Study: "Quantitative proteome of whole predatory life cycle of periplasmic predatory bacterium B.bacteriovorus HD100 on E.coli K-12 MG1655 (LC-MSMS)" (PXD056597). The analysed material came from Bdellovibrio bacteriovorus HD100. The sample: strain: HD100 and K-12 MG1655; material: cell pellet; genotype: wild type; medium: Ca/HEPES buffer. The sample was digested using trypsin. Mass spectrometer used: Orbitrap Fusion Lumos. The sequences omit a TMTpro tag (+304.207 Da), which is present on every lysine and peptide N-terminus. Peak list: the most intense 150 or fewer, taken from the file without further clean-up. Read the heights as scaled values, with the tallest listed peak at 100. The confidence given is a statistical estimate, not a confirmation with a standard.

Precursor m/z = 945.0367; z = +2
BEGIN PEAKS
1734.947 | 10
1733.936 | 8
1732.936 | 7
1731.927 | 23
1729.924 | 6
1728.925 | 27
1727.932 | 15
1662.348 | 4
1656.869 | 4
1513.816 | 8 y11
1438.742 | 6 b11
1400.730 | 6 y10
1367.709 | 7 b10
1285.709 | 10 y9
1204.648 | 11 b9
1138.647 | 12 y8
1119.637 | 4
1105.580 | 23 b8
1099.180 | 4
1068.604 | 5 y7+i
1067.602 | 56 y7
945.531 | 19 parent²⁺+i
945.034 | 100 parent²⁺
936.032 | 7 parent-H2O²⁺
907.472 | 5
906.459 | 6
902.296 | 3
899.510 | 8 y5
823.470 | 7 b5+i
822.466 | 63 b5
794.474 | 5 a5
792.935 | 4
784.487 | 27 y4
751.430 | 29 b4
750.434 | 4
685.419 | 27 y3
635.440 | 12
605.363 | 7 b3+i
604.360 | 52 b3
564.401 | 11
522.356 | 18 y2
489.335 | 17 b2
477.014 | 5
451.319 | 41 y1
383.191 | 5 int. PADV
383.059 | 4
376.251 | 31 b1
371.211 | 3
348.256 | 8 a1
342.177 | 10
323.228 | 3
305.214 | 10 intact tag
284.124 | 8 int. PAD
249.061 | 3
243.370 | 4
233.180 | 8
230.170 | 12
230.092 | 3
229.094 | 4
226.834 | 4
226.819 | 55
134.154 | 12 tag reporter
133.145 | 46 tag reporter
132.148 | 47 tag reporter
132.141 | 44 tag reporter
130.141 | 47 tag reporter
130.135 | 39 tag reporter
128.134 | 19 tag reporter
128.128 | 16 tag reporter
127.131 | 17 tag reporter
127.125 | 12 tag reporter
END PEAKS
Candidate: ALDFAPADVYAK
How sure: very high, 99%
Modified residues: only the fixed ones; Monoisotopic mass: 1888.0591 Da; Precursor mass error: -0.2 ppm; Explained intensity: 77%; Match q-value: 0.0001; Protein: Putative disulphide-isomerase (Bd1341, Q6MNB8); Species: Bdellovibrio bacteriovorus; Measured neutral mass: 1888.059 Da; Order not fixed by the main ion series: P6-A7